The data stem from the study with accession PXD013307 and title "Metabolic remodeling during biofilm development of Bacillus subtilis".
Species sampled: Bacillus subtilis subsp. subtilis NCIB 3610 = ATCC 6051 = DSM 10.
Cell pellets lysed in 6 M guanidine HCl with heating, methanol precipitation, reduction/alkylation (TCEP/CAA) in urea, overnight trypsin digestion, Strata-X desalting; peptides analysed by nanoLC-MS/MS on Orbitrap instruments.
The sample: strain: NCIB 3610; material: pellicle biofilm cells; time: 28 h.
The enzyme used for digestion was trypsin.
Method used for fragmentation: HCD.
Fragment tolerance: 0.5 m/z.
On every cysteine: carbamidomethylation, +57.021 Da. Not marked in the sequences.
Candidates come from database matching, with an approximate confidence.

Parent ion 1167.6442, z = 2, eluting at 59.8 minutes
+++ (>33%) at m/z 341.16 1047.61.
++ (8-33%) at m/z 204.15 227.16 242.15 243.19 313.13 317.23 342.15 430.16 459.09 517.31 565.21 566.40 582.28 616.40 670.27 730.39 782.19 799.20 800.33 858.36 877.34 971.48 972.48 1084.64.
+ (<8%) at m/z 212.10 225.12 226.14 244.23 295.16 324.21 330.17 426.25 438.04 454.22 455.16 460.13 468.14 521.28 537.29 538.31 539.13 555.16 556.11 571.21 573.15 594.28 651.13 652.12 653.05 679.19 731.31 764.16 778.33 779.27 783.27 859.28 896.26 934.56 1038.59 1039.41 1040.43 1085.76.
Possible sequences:
  LQPENPTMEPIILQNVSILGK | very strong, 99%
Formula: C104H176N26O32S
Monoisotopic mass: 2333.2665 Da
Precursor mass error: +3.2 ppm
Cleavages seen: 14 of 20
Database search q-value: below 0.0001
From protein: LexA repressor (lexA, P31080)
Location: 176-196
Measured neutral mass: 2333.274 Da
Order not fixed by the main ion series: L1-Q2, P3-E4, T7-E9, P10-I11, G20-K21
Ions assigned: y2 at 204.15 | b2-NH3 at 225.12 | b2 at 242.15 | y3 at 317.23 | y4 at 430.16 | b4 at 468.14 | y5 at 517.31 | b5-NH3 at 565.21 | b5 at 582.28 | y6 at 616.40 | b6 at 679.19 | y7 at 730.39 | y8 at 858.36 | y8 isotope at 859.28 | y9 at 971.48 | b9 at 1040.43 | y10 at 1084.64 | y10 isotope at 1085.76